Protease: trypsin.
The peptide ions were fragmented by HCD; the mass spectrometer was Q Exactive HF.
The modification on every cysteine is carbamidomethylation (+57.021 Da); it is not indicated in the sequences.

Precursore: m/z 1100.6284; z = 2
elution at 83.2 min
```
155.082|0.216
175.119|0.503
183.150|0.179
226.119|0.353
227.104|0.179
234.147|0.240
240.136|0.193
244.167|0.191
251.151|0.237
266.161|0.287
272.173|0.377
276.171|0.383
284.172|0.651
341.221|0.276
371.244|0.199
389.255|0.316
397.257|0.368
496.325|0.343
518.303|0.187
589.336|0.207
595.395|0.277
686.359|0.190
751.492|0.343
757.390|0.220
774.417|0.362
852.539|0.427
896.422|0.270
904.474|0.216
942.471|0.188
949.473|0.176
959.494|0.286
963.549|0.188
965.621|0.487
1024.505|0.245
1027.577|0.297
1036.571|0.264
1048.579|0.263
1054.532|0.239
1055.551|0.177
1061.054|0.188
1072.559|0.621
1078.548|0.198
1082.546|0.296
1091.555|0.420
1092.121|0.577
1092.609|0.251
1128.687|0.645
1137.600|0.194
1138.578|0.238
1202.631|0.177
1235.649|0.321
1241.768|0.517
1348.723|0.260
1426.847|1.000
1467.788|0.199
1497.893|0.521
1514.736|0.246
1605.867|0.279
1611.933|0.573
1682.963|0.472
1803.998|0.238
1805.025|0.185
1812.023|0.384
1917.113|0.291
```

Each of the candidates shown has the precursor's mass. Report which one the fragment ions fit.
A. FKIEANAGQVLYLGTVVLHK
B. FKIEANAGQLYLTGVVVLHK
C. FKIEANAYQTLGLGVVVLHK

The peptide is FKIEANAGQLYLTGVVVLHK (B).

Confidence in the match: near certain, 99%
Peaks accounted for:
int(LH) 251.151
y2-H2O 266.161
b2 276.171
y2 284.172
b3-H2O 371.244
b3 389.255
y3 397.257
y4 496.325
b4 518.303
b5 589.336
y5 595.395
b6-NH3 686.359
y7 751.492
b7-NH3 757.390
b7 774.417
y8 852.539
b9-NH3 942.471
b9 959.494
y9 965.621
b19++ 1027.577
b10-NH3 1055.551
parent-NH3++ 1092.121
y10 1128.687
b11 1235.649
y11 1241.768
b12 1348.723
y13 1426.847
y14 1497.893
b15 1605.867
y15 1611.933
y16 1682.963
b17 1803.998
y17 1812.023
b18 1917.113